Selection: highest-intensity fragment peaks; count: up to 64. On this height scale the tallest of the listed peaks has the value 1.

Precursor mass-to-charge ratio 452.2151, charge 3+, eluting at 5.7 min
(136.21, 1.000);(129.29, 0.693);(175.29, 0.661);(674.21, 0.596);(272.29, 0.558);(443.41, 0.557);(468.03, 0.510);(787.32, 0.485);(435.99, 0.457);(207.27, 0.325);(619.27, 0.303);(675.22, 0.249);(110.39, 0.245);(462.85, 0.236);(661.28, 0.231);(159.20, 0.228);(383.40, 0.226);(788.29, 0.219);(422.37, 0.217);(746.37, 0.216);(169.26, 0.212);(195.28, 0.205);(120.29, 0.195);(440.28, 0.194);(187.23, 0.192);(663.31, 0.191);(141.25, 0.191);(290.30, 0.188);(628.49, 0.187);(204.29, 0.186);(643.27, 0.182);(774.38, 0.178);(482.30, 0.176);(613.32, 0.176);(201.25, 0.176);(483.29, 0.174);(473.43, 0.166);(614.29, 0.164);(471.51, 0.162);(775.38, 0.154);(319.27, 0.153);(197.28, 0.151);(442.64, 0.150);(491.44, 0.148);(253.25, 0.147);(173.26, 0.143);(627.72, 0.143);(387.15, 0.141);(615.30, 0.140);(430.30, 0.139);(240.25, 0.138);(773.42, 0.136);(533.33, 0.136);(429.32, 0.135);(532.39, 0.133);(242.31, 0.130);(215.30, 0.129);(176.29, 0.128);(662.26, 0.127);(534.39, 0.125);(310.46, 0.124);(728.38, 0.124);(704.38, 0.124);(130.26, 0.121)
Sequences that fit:
  YADAPAM(ox)HVAHR (confidence 90%)
Intensity explained: 23%
Backbone bonds with an ion: 5 of 11
Source protein: Formate-dependent phosphoribosylglycinamide formyltransferase (purT, Q8XCJ9)
Residues: 44-55
Organism: Escherichia coli
Observed mass: 1353.623 Da
Order not shown by the fragments: Y1-A4, P5-M7, A10-H11
Fragment annotation: 175.29: y1, 383.40: y3, 482.30: y4, 619.27: y5, 468.03: y8²⁺, 207.27: a2, 110.39: immonium H, 136.21: immonium Y

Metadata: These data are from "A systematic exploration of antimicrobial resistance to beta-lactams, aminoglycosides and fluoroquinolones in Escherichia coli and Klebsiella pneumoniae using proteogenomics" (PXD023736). The sample was taken from Escherichia coli. Recorded for this sample: material: cell pellet; medium: Mueller-Hinton II broth; time: overnight culture. Protease: trypsin. For these measurements the instrument was Orbitrap Fusion Lumos and fragmentation was done by HCD. Fragment masses are of low resolution, good to about 0.5 m/z.